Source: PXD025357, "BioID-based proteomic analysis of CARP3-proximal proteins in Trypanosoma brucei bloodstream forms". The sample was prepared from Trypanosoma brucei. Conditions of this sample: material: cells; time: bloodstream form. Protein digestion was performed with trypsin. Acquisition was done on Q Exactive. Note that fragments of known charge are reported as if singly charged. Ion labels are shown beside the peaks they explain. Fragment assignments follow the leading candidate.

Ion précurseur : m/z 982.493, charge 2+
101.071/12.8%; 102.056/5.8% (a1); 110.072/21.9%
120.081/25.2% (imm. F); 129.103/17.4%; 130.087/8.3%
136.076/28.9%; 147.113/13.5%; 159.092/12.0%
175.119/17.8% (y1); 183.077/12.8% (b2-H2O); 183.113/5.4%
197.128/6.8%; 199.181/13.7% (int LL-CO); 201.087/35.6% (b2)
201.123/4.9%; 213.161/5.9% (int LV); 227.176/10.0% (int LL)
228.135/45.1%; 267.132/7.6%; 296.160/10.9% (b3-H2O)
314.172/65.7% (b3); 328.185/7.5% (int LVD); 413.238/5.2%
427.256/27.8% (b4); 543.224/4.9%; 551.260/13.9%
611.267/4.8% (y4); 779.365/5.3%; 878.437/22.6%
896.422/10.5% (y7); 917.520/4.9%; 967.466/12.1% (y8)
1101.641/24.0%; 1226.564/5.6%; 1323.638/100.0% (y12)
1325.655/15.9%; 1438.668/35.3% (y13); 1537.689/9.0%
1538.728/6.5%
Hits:
1. EALLVDPTSAATALFC[Carbamidomethyl]ER [99%]
PTMs: carbamidomethylation on C16
Theoretical neutral mass: 1962.9721 Da
Share of listed intensity explained: 57%
Protein match: Uncharacterized protein (Tb03.25B21.70, Q57XK1)
Position in protein: 251-268
Species: Trypanosoma brucei